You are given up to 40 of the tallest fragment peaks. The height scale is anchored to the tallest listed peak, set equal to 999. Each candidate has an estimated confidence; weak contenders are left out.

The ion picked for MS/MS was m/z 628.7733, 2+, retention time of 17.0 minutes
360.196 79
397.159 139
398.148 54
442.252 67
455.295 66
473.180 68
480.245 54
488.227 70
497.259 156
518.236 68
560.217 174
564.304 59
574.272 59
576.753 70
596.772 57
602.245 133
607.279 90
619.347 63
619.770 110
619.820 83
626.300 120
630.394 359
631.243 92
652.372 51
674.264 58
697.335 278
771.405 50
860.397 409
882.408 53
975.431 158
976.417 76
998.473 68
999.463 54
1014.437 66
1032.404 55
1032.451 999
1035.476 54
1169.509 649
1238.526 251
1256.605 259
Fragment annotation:
| m/z | ion |
|---|---|
| 360.196 | y3 +GQR |
| 497.259 | y4 +H |
| 626.300 | y5 +E |
| 697.335 | y6 +A |
| 860.397 | y7 +Y |
| 975.431 | y8 +D |
| 488.227 | y8^2+ |
| 1032.451 | y9 +G |
| 1169.509 | y10 +H |
| 560.217 | b5 |
| 631.243 | b6 +A |
| 1014.437 | y9-H2O |
| 576.753 | y10-NH3^2+ |
| 619.770 | prec-H2O^2+ |
| 473.180 | int. HGDY |
Peptide: SHGDYAEHGQR, 99%
Modifications: none | Precursor mass error: -0.8 ppm | Share of listed intensity explained: 59% | Cleavages seen: 8 of 10 | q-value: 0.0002 | From protein: Pyruvate kinase I (pykF, P0AD62) | Location: 36-46 | Cleavage: one end was not made by the enzyme

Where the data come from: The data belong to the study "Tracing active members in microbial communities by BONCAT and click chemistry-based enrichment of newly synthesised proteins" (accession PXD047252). The study covers Saccharomyces cerevisiae and Escherichia coli str. K-12 substr. W3110. The study develops a workflow to enrich newly synthesised proteins labelled by BONCAT (azidohomoalanine) using click chemistry and streptavidin affinity capture for metaproteomics. It was tested on a mixture of AHA-labelled E. coli shifted from glucose to lactose and unlabelled yeast. It was then applied to a laboratory biogas reactor community shifted from glucose to ethanol. Recorded for this sample: extract: newly synthesised protein eluate (amino acid-blocked streptavidin beads). Enzyme used for proteolysis: trypsin. Instrument for these spectra: Bruker Daltonics timsTOF series.